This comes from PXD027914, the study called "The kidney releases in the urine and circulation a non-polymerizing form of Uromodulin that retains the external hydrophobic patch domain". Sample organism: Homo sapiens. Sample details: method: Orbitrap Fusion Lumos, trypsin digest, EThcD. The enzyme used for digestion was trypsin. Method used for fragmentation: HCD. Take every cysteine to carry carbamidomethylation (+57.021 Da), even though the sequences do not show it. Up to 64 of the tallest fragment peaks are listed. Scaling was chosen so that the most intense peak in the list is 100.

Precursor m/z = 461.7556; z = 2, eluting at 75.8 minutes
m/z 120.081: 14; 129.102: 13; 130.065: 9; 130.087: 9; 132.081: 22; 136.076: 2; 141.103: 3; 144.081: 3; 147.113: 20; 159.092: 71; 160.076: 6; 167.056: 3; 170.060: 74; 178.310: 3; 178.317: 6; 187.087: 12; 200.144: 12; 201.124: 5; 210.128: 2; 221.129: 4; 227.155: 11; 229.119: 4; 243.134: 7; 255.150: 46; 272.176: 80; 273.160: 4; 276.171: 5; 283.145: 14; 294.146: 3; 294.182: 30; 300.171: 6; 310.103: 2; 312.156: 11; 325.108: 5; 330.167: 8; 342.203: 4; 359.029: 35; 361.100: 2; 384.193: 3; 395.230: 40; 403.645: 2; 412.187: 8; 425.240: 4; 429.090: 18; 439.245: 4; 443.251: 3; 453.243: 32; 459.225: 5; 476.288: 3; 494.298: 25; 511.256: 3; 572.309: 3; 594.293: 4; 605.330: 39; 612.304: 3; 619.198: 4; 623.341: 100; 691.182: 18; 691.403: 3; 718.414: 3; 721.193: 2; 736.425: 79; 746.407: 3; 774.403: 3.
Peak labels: imm F at 120.08 | y1-H2O at 129.10 | y1-NH3 at 130.09 | y1 at 147.11 | imm W at 159.09 | internal VT at 201.12 | internal EV at 229.12 | internal IE at 243.13 | a2 at 272.18 | y2-H2O at 276.17 | y2 at 294.18 | b2 at 300.17 | internal EVT-H2O at 312.16 | internal EVT at 330.17 | internal IEV at 342.20 | y3 at 395.23 | internal IEVT at 443.25 | precursor-NH3++ at 453.24 | y4-H2O at 476.29 | y4 at 494.30 | y5-H2O at 605.33 | y5 at 623.34 | y6-H2O at 718.41 | y6 at 736.43
Proposed peptides:
1. WIEVTFK (very strong, 99%)
Modifications: none
Elemental formula: C46H67N9O11
Calculated mass: 921.4960 Da
Share of listed intensity explained: 62%
Backbone bonds with an ion: 6 of 6
Measured neutral mass: 921.497 Da
Termini: one end was not made by the enzyme